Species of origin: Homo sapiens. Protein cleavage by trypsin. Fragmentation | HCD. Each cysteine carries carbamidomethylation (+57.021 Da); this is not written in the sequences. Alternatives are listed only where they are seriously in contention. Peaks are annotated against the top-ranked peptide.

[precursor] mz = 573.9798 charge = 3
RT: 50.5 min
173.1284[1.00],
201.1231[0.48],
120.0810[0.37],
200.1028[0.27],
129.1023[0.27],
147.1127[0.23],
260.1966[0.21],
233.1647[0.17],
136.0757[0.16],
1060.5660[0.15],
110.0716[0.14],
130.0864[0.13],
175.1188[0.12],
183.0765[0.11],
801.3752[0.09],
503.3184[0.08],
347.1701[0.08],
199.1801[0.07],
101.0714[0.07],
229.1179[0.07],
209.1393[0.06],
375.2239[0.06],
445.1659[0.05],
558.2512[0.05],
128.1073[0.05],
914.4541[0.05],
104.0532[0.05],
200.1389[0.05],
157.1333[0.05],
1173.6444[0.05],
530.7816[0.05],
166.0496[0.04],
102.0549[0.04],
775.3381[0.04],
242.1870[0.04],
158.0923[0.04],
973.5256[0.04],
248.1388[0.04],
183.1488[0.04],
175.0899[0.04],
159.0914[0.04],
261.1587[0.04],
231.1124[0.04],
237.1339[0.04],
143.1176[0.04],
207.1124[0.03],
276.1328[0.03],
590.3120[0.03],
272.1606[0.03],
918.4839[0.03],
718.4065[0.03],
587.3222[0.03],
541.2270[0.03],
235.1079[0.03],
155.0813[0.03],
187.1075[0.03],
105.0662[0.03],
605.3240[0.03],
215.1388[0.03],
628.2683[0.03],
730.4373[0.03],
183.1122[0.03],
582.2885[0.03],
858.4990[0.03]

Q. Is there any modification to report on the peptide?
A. None.

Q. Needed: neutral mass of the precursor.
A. Result 1718.918 Da; calc: (m/z − 1.00728) × 3.

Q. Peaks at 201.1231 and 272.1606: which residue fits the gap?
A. Gap of 71.0375 observed, consistent with residue mass 71.0371 for alanine (A).

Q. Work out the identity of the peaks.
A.
- 101.0714: imm. Q
- 120.0810: imm. F
- 129.1023: y(1)-H2O
- 130.0864: y(1)-NH3
- 147.1127: y(1)
- 173.1284: a(2)
- 183.1122: b(2)-H2O
- 200.1028: int AQ
- 201.1231: b(2)
- 229.1179: int DL
- 233.1647: int FI-CO
- 242.1870: y(2)-H2O
- 248.1388: int QF-CO
- 260.1966: y(2)
- 261.1587: int FI
- 272.1606: b(3)
- 276.1328: int QF
- 347.1701: int AQF
- 375.2239: y(3)
- 445.1659: int SDQN
- 503.3184: y(4)
- 530.7816: y(9)²⁺
- 587.3222: y(10)²⁺
- 730.4373: y(6)
- 858.4990: y(7)
- 973.5256: y(8)
- 1060.5660: y(9)
- 1173.6444: y(10)

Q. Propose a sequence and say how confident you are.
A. SLAQFISDQNIKDLK
Confidence: very high

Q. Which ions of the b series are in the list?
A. b2 and b3.